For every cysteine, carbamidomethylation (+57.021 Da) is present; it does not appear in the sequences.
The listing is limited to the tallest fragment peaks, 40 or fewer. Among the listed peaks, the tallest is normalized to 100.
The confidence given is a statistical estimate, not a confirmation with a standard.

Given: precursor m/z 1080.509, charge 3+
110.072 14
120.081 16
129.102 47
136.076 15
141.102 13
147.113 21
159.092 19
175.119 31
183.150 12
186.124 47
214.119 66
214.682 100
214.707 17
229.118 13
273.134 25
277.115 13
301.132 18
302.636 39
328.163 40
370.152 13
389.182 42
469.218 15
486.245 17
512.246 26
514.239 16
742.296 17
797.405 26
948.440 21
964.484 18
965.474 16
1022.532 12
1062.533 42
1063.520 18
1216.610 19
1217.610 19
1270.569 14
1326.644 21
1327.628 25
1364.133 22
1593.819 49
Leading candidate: NVNWSVTDSEVNEGDPAVTLELKDDSYSR
Chance of being right: 90%
Modified residues: none | Chemical formula: C137H211N37O54 | Theoretical neutral mass: 3238.4902 Da | Bonds covered: 9 of 28 | Precursor neutral mass: 3238.505 Da
Fragment matches:
136.076 imm(Y)
159.092 imm(W)
175.119 y1
186.124 a2
214.119 b2
328.163 b3
486.245 a4
512.246 y4
514.239 b4
742.296 y6
797.405 y14(2+)
965.474 y8-18
1270.569 y23(2+)
1326.644 y11
1593.819 y14

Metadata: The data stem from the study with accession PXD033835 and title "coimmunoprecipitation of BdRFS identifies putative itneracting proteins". The sample originates from Brachypodium distachyon. The study looks for proteins that interact with the Brachypodium distachyon Regulator of Stress and Flowering protein (BdRFS) in healthy leaf tissue. An N-terminally His-SUMO-tagged BdRFS, truncated by its first 45 residues to make it soluble, was used as bait for co-immunoprecipitation, and the eluted proteins were identified by LC-MS/MS. Sample details: material: leaf; health: healthy; extract: co-immunoprecipitation eluate, in-gel trypsin digest. The proteins underwent trypsin digestion. Peptides were fragmented with HCD and the spectra were recorded on Q Exactive HF.